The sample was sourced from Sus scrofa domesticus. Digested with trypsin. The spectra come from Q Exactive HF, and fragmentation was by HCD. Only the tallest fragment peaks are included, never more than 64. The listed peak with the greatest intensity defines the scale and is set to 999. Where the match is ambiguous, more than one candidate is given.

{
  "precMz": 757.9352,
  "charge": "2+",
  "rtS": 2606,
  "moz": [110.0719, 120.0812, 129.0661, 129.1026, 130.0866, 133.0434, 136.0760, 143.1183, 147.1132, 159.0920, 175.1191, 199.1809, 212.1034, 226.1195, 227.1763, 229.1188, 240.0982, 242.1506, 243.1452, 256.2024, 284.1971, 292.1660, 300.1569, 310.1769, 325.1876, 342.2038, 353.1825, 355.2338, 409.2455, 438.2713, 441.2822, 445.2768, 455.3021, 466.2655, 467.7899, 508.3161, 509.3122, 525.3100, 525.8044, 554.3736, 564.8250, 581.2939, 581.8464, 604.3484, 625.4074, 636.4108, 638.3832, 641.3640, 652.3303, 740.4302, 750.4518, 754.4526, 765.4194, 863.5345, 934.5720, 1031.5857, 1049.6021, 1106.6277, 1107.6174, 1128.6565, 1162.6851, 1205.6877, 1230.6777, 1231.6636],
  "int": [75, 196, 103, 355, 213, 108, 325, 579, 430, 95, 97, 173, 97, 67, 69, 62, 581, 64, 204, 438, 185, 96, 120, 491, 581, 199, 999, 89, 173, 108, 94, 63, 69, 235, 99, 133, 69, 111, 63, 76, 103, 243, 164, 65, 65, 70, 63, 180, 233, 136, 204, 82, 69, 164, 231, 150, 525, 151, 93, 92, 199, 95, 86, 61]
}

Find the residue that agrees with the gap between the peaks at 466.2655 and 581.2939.
Observed 115.0284, residue mass 115.0269, matched to aspartate (D).

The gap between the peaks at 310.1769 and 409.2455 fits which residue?
The spacing of 99.0686 matches valine (V), whose residue mass is 99.0684.

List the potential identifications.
{"[Gln->pyro-Glu]-QQIIDAINKVVYK": "secure"}

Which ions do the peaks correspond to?
353.1825 [b3], 240.0982 [b2], 325.1876 [a3], 1049.6021 [y9], 310.1769 [y2], 147.1132 [y1], 129.1026 [y1-H2O], 136.0760 [immonium Y], 581.2939 [b5], 466.2655 [b4], 652.3303 [b6], 934.5720 [y8], 130.0866 [y1-NH3], 243.1452 [internal NK], 750.4518 [y6], 342.2038 [internal IID], 1162.6851 [y10], 409.2455 [y3], 199.1809 [internal II-CO], 581.8464 [y10(2+)], 863.5345 [y7], 1106.6277 [b10], 1031.5857 [y9-H2O], 508.3161 [y4], 300.1569 [internal IDA], 438.2713 [a4], 467.7899 [y8(2+)], 212.1034 [a2], 292.1660 [y2-H2O], 1205.6877 [b11], 441.2822 [internal NKVV], 355.2338 [internal QII], 636.4108 [y5], 227.1763 [internal II], 455.3021 [internal INKV], 765.4194 [b7], 242.1506 [internal QI], 638.3832 [y11(2+)], 229.1188 [internal ID]

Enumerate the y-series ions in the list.
y1, y2, y3, y4, y5, y6, y7, y8, y9, y10 and y11.

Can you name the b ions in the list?
b2, b3, b4, b5, b6, b7, b10 and b11.

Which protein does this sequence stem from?
Collagen alpha-3(VI) chain (COL6A3, A0A8D0XST9), residues 1699 to 1711 (not unique: other genes encoding it, 74).

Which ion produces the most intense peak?
m/z 353.1825 is assigned as b3, that is, the first 3 residues (QQI), charge 1+.